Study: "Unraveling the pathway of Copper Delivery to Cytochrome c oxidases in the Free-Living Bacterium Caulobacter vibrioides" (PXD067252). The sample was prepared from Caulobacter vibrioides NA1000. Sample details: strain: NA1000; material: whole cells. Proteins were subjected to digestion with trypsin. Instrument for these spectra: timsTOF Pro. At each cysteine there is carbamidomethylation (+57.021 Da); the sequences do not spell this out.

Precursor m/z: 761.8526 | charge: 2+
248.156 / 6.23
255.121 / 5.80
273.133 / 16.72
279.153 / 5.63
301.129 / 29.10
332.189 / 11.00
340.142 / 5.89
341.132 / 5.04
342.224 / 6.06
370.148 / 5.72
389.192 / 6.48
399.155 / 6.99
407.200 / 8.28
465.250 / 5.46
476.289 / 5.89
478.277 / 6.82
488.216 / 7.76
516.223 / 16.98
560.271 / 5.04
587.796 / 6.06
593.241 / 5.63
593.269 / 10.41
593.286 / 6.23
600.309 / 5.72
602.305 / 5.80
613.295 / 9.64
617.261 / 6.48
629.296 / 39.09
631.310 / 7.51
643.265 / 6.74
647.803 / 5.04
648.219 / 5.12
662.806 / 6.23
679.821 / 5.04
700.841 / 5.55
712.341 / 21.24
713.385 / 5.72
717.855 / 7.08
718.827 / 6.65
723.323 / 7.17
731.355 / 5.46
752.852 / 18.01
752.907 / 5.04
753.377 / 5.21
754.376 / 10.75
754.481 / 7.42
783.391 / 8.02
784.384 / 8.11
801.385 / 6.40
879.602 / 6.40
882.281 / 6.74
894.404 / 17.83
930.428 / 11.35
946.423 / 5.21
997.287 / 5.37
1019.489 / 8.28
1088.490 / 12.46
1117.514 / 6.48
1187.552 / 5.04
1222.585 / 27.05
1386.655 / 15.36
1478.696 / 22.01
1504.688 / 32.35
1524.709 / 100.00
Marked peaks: 407.200 is y3 +EMK, 593.269 is y4 +W, 894.404 is y7 +TAE, 1222.585 is y10 +SQI, 301.129 is b2 +HY, 516.223 is b4 +SQ, 629.296 is b5 +I, 801.385 is b7 +TA, 930.428 is b8 +E, 389.192 is y3-H2O, 1117.514 is y9-H2O, 370.148 is b3-H2O, 712.341 is b6-H2O, 783.391 is b7-H2O, 273.133 is a2, 752.852 is parent-H2O^2, 488.216 is internal TAEW
Plausible peptides:
  HYSQITAEWEMK [0.99]
PTMs: none
Chemical formula: C68H99N17O21S
Precursor mass error: -1.0 ppm
Cleavages seen: 6 of 11
Protein: Beta-xylanase (CCNA_03137, A0A0H3CBI1)
Location: 62-73
Observed mass: 1521.691 Da